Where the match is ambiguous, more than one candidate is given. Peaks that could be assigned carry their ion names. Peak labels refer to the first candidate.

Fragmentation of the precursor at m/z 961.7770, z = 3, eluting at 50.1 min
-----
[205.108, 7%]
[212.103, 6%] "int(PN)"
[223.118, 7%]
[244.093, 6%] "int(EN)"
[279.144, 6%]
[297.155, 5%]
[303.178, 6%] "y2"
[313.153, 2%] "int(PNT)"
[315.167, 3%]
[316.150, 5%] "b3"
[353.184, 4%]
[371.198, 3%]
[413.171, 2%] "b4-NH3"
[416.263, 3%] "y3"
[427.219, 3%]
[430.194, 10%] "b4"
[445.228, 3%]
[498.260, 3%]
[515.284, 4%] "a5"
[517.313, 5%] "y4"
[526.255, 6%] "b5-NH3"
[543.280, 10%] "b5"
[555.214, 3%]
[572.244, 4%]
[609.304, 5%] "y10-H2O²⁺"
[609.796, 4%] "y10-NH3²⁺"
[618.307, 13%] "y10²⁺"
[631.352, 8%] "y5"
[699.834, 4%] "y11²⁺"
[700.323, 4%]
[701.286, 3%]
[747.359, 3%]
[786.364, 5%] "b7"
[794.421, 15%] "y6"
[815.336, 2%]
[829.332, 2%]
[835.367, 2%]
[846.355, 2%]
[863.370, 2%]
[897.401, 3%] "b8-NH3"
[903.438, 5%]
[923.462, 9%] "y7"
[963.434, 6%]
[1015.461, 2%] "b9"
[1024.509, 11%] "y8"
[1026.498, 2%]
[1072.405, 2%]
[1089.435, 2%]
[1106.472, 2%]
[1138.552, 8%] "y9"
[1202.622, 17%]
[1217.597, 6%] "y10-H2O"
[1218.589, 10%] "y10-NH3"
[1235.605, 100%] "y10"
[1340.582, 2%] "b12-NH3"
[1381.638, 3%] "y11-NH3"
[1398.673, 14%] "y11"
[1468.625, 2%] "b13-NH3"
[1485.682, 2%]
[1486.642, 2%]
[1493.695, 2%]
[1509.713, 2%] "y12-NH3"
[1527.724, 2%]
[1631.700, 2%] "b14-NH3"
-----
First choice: SVENINEQTNNNQYPNTEYNTIQR
Estimated confidence: 0.99
Other possibilities: nothing close
Modifications: none
Molecular formula: C119H183N37O47
Monoisotopic mass: 2882.3067 Da
Backbone bonds with an ion: 15 of 23
From protein: Merozoite surface protein MSA180 (PF3D7_1014100, Q8IJQ4)
Residues the ladder does not order: S1-E3, N6-E7, Q8-T9, N10-Q13, Q23-R24

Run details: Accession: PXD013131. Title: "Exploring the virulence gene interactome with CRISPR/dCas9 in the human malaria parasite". The origin of the sample is Plasmodium falciparum 3D7. Experimental condition: strain: 3D7. Proteins were proteolysed with trypsin. Precursors were fragmented using HCD; instrument: Q Exactive HF-X.